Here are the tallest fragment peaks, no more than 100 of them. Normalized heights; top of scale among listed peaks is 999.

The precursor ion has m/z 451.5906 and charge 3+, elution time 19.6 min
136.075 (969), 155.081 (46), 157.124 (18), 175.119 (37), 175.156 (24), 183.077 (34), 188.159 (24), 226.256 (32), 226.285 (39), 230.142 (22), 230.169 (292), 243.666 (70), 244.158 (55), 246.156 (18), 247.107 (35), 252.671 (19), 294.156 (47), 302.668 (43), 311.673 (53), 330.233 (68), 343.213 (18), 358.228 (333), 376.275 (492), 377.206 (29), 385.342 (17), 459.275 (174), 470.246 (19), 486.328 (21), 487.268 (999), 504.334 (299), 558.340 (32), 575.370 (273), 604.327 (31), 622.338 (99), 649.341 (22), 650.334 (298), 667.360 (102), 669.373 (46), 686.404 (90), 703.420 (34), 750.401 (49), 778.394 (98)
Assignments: y_1 = 376.275 | y_2 = 504.334 | y_2 2+ = 252.671 | y_3 = 575.370 | y_4 = 703.420 | b_1 = 358.228 | b_2 = 487.268 | b_3 = 650.334 | b_4 = 778.394 | y_2-NH3 2+ = 244.158 | y_3-NH3 = 558.340 | y_4-NH3 = 686.404 | b_2-NH3 = 470.246 | a_1 = 330.233 | a_2 = 459.275 | a_3 = 622.338 | a_4 = 750.401 | Imm-Y = 136.075 | whole tag = 230.169
Call: (tmt)-QEYQAQK(tmt)
Confidence: confident, 99%
PTMs: a TMT 6/10/11-plex tag on the N-terminus and a TMT 6/10/11-plex tag on K7; Molecular formula: C54[13C]8H99N13[15N]2O18; Precursor error: -0.1 ppm; Neutral mass: 1351.750 Da; Residues whose order the peaks leave open: none

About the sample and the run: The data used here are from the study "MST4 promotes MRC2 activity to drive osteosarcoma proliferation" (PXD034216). The sample analysed here came from Homo sapiens. Cell pellets lysed in SDT buffer, FASP trypsin digestion, TMT 6-plex labelling, high-pH reverse-phase fractionation, nanoLC C18 separation, Orbitrap data-dependent top10 HCD acquisition in positive mode. Recorded for this sample: strain: SaOS-2; material: osteosarcoma cells; tmt mix: MST4 overexpression and empty vector control, three replicates each. The protease used was trypsin. Instrument: Orbitrap Fusion; fragmentation: HCD.